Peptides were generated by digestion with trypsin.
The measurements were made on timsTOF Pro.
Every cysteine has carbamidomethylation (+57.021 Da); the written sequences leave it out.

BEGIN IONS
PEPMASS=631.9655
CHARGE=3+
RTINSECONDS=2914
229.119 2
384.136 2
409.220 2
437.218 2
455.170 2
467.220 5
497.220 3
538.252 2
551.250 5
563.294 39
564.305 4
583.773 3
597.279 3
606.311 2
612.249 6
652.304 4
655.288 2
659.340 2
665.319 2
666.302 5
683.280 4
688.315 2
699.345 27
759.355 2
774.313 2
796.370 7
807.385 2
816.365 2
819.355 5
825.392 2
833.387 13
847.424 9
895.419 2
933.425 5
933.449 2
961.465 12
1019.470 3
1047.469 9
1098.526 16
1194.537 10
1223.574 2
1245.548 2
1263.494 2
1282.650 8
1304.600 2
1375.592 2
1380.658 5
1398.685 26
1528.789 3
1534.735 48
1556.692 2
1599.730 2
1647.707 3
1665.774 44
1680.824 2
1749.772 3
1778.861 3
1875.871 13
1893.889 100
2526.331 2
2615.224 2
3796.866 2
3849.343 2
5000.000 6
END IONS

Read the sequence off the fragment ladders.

Charge 3+ and m/z 631.9655 put the neutral mass of the precursor at 1892.875 Da.

With water plus a proton (19.018) as the starting point, the y ladder from the C-terminus reads:
y 563.294: +544.276 = an open gap
y 847.424: +284.130 = a gap that fits F + H (order open)
y 961.465: +114.041 = N
y 1098.526: +137.061 = H
y 1282.650: +184.124 = a gap that fits A + L/I (order open)
y 1534.735: +252.085 = a gap that fits D + H (order open)
y 1665.774: +131.039 = M
y 1778.861: +113.087 = L/I
Step from the final y ion to the whole peptide (MH+): 115.02 = D

For the b series, read from the N-terminus and start from a proton (1.007):
b2 229.119: +228.112 = a gap that fits D + L/I, or E + V, or M + P (order open)
b4 497.220: +268.101 = a gap that fits H + M (order open)
b5 612.249: +115.029 = D
b6 683.280: +71.031 = A
b7 796.370: +113.090 = L/I
b8 933.425: +137.055 = H
b9 1047.469: +114.044 = N
b10 1194.537: +147.068 = F

Between the cleavages of b 497.220 and y 1534.735, by the precursor mass: 137.07 = H
Between the cleavages of b 1194.537 and y 563.294, by the precursor mass: 137.06 = H

What the steps support is DLMHDALHNFH[544.276 Da]; they leave the rest open. L is written for L/I.

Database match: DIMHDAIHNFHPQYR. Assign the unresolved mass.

Gap 544.276 -> PQYR (544.276)
The peptide's calculated mass is 1892.874 Da.

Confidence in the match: 99%
Labelled peaks:
229.12 → b2
384.14 → int. MHD
437.22 → int. HDAI
455.17 → int. MHDA
467.22 → b8(2+)
497.22 → b4
563.29 → y4
606.31 → y9(2+)
612.25 → b5
655.29 → a6
666.30 → b11(2+)
683.28 → b6
699.35 → y11(2+)
759.36 → y12-17(2+)
796.37 → b7
833.39 → y13(2+)
847.42 → y6
933.43 → b8
961.47 → y7
1019.47 → a9
1047.47 → b9
1098.53 → y8
1194.54 → b10
1282.65 → y10
1380.66 → y11-17
1534.74 → y12
1665.77 → y13
1778.86 → y14
1893.89 → p